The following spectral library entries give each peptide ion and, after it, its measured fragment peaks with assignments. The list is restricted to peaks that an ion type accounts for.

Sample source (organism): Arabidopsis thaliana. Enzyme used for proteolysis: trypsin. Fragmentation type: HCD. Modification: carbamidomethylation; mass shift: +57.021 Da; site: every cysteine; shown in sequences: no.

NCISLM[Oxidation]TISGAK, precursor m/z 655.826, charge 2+
129.10	33	y(1)-H2O+
130.09	18	y(1)-NH3+
147.11	26	y(1)+
201.12	14	y(2)-NH3+
247.09	22	a(2)+
258.05	11	b(2)-NH3+
275.08	100	b(2)+
275.17	13	y(3)+
362.20	61	y(4)+
458.18	11	b(4)-NH3+
475.29	17	y(5)+
576.34	22	y(6)+
659.37	30	y(7)-CH4SO+
723.37	23	y(7)+
772.46	14	y(8)-CH4SO+
836.46	23	y(8)+
859.49	91	y(9)-CH4SO+
923.49	63	y(9)+
972.57	40	y(10)-CH4SO+
1036.58	19	y(10)+
Confidence: firm, 99%

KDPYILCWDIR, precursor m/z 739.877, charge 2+
136.08	22	Y immonium
159.09	9	W immonium
175.12	25	y(1)+
226.12	14	b(2)-H2O+
227.10	6	b(2)-NH3+
233.13	41	internal PY-CO
244.13	23	b(2)+
261.12	49	internal PY
274.12	5	internal LC
288.20	97	y(2)+
374.21	21	internal PYI
376.15	16	internal DPY
462.15	6	internal CWD
489.23	6	internal DPYI
504.24	5	b(4)+
589.31	13	y(4)+
617.33	5	b(5)+
618.32	10	y(9)++
749.34	39	y(5)+
862.42	89	y(6)+
975.51	79	y(7)+
1138.57	37	y(8)+
1191.56	4	b(9)+
1218.61	6	y(9)-NH3+
1235.62	100	y(9)+
1350.64	19	y(10)+
Confidence: firm, 99%

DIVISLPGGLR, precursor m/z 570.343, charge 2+
175.12	12	y(1)+
185.16	15	internal IV-CO
201.12	79	a(2)+
213.16	5	internal IV
229.12	63	b(2)+
328.19	20	b(3)+
482.27	17	y(5)-NH3+
499.30	58	y(5)+
612.38	15	y(6)+
699.41	100	y(7)+
812.50	68	y(8)+
911.57	31	y(9)+
Confidence: firm, 99%

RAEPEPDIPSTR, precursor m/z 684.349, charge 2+
157.11	4	y(1)-H2O+
158.09	4	y(1)-NH3+
175.12	14	y(1)+
211.12	5	b(2)-NH3+
213.09	3	internal PD
228.14	3	b(2)+
276.16	3	y(2)+
298.14	3	internal AEP
329.19	9	a(3)+
340.16	3	b(3)-NH3+
357.19	24	b(3)+
443.22	15	y(4)-NH3+
460.25	10	y(4)+
566.25	4	b(5)-NH3+
573.33	82	y(5)+
583.28	13	b(5)+
675.35	6	precursor-H2O++
675.84	34	precursor-NH3++
778.34	20	b(7)-NH3+
785.41	19	y(7)+
795.36	100	b(7)+
891.42	3	b(8)-NH3+
908.44	15	b(8)+
1011.51	26	y(9)+
1211.59	12	y(11)+
Confidence: firm, 99%

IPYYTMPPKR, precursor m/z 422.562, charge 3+
136.08	66	Y immonium
175.12	37	y(1)+
183.15	6	a(2)+
211.15	6	b(2)+
249.16	21	y(4)++
303.21	7	y(2)+
323.21	11	internal PPK
383.24	13	y(3)-NH3+
400.27	56	y(3)+
424.18	9	internal PYY
480.29	26	y(4)-NH3+
497.32	100	y(4)+
525.23	11	internal PYYT
628.36	24	y(5)+
729.41	46	y(6)+
892.47	41	y(7)+
1055.53	19	y(8)+
Confidence: firm, 99%